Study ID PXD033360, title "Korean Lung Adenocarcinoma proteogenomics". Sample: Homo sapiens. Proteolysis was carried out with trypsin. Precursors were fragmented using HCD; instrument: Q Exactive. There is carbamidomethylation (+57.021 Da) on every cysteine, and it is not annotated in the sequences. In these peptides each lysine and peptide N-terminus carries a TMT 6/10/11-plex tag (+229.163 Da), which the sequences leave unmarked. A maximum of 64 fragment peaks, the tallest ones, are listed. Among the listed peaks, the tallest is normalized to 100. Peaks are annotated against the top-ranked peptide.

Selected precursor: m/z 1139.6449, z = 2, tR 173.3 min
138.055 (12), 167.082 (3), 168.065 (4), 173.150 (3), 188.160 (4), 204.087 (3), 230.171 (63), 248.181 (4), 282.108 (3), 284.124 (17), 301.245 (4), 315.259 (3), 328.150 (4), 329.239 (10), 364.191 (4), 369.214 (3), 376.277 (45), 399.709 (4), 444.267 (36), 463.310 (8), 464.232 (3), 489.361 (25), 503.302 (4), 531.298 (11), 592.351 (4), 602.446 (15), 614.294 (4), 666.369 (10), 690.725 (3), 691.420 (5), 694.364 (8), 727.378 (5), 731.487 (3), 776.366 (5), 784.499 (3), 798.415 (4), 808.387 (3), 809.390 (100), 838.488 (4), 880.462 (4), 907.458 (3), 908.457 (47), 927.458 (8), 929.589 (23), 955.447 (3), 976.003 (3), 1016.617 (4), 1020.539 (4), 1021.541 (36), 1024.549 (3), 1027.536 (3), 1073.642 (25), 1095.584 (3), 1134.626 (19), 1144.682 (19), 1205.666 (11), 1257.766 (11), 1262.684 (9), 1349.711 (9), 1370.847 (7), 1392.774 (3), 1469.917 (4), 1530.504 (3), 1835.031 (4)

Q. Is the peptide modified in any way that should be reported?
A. No reportable modification.

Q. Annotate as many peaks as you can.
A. y1 = 376.277; y2 = 489.361; y3 = 602.446; y4 = 731.487; y6 = 929.589; y7 = 1016.617; y8 = 1073.642; y9 = 1144.682; y10 = 1257.766; y11 = 1370.847; y12 = 1469.917; y15 = 1835.031; b1 = 329.239; b2 = 444.267; b3 = 531.298; b4 = 694.364; b5 = 809.390; b6 = 908.457; b7 = 1021.541; b8 = 1134.626; b9 = 1205.666; b10 = 1262.684; b11 = 1349.711; a1 = 301.245; a3 = 503.302; a4 = 666.369; a6 = 880.462; int(PTE) = 328.150; intact tag = 230.171

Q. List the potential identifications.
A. VDSYDVILAGSPTELLK
Estimated probability: 99%

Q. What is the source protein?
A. Multifunctional procollagen lysine hydroxylase and glycosyltransferase LH3 (PLOD3, O60568), residues 111 to 127.